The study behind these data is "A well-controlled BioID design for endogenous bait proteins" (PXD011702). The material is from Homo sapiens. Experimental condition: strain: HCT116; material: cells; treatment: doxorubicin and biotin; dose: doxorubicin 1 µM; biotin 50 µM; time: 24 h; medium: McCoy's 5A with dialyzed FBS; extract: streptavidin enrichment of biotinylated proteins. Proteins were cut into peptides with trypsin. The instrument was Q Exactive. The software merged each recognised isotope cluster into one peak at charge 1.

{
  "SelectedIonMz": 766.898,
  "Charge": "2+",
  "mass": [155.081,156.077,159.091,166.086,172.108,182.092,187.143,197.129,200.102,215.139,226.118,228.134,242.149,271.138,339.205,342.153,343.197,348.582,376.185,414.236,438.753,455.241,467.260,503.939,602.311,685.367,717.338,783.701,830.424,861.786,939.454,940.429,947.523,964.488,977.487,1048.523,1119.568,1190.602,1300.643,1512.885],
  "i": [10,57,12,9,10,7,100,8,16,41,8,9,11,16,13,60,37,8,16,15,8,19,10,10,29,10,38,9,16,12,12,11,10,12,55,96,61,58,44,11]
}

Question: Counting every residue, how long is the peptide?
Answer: Its length is 13 residues.

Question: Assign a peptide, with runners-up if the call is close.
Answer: TLQAAAFLDFLWH (very strong)

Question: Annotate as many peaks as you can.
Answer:
ion	m/z
y(1)	156.077
Imm-W	159.091
int(QA-CO)	172.108
a(2)	187.143
b(2)-H2O	197.129
int(QA)	200.102
b(2)	215.139
int(LQ)	242.149
y(2)	342.153
b(3)	343.197
int(FLD)	376.185
b(4)	414.236
y(3)	455.241
b(5)-H2O	467.260
y(4)	602.311
b(7)-H2O	685.367
y(5)	717.338
y(6)	830.424
y(7)	977.487
y(8)	1048.523
y(9)	1119.568
y(10)	1190.602
y(11)-H2O	1300.643